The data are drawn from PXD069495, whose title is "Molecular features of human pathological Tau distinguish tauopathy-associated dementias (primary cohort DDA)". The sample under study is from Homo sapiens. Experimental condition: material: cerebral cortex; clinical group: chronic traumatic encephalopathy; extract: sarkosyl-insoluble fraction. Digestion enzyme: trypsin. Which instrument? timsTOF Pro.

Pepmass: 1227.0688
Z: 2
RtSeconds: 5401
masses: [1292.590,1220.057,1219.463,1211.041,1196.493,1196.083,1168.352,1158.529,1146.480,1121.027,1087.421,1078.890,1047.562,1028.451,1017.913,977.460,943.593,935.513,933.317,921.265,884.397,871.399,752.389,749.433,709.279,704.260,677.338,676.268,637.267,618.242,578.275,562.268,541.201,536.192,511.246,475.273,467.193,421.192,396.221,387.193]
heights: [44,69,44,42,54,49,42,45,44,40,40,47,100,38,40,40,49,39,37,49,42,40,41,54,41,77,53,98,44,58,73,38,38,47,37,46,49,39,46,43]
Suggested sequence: FIEC(triox)YIAEQNM(ox)VSIAVGC(pam)ATR (speculative, 35%)
Observed mass: 2452.123 Da
What each peak is: 578.275 [y5]; 677.338 [y6]; 1047.562 [y10]; 541.201 [b4]; 704.260 [b5]; 676.268 [a5]